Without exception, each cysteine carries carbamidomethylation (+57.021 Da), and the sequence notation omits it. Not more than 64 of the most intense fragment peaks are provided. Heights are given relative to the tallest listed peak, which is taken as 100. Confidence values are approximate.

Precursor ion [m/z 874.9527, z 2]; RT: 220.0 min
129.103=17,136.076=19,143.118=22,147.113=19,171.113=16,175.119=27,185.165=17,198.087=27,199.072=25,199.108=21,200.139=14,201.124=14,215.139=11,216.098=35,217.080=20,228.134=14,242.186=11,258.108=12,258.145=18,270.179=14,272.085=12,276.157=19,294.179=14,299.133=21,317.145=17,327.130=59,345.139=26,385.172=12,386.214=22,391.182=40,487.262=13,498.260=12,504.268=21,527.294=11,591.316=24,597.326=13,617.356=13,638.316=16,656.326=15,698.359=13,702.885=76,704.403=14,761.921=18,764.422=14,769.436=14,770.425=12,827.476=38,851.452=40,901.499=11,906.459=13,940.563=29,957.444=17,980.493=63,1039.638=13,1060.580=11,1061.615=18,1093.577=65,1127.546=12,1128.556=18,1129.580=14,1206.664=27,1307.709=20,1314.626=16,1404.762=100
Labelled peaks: 147.113 [y1+ +K] | 276.157 [y2+ +E] | 391.182 [y3+ +D] | 504.268 [y4+ +I] | 617.356 [y5+ +L] | 764.422 [y6+ +F] | 851.452 [y7+ +S] | 980.493 [y8+ +E] | 1093.577 [y9+ +L] | 1206.664 [y10+ +L] | 1307.709 [y11+ +T] | 1404.762 [y12+ +P] | 702.885 [y12++] | 216.098 [b3+ +AGS] | 345.139 [b4+ +E] | 656.326 [b7+ +PTL] | 129.103 [y1-H2O+] | 258.145 [y2-H2O+] | 198.087 [b3-H2O+] | 327.130 [b4-H2O+] | 638.316 [b7-H2O+] | 317.145 [a4+] | 171.113 [int PT-CO] | 199.072 [int SE-H2O] | 199.108 [int PT] | 215.139 [int TL] | 217.080 [int SE]
Proposed peptides: {"AGSEPTLLESFLIDEK": "99%"}
Mods: none; Molecular formula: C78H125N17O28; Matched intensity: 58%; Cleavages seen: 13 of 15; Neutral mass: 1747.891 Da; Cleavage: one end was not made by the enzyme

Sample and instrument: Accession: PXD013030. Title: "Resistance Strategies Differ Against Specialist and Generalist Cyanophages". Sample conditions: organism: Synechococcus; treatment: cyanophage infection. Proteins were cut into peptides with trypsin. Instrument: Q Exactive, HCD.